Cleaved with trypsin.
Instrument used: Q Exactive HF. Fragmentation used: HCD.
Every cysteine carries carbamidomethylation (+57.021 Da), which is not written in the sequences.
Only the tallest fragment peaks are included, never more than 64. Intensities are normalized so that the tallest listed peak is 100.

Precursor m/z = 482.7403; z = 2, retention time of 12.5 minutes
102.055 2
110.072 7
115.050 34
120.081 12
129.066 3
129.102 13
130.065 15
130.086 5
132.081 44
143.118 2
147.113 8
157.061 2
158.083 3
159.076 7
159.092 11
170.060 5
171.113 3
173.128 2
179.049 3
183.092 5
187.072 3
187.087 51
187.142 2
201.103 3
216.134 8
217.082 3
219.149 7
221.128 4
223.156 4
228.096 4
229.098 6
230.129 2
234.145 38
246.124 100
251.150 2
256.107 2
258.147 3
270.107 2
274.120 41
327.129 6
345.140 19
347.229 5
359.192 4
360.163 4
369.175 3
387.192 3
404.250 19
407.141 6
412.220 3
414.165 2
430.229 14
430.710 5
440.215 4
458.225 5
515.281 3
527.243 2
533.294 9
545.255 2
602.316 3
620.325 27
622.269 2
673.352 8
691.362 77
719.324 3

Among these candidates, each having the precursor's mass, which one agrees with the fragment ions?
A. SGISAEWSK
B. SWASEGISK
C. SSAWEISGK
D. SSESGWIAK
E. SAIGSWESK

SWASEGISK, candidate B. For the b and y ions, the match counts are 4 for A, 8 for B, 3 for C, 1 for D and 3 for E.

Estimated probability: 99%
Peaks accounted for: 102.055 = imm E; 129.102 = y1-H2O+; 130.086 = y1-NH3+; 143.118 = internal-GI-CO; 147.113 = y1+; 159.076 = internal-AS; 159.092 = imm W; 171.113 = internal-GI; 187.072 = internal-EG; 216.134 = y2-H2O+; 217.082 = internal-SE; 234.145 = y2+; 246.124 = a2+; 256.107 = b2-H2O+; 258.147 = y5-H2O++; 274.120 = b2+; 345.140 = internal-ASEG; 347.229 = y3+; 404.250 = y4+; 430.710 = y8-NH3++; 515.281 = y5-H2O+; 533.294 = y5+; 602.316 = y6-H2O+; 620.325 = y6+; 673.352 = y7-H2O+; 691.362 = y7+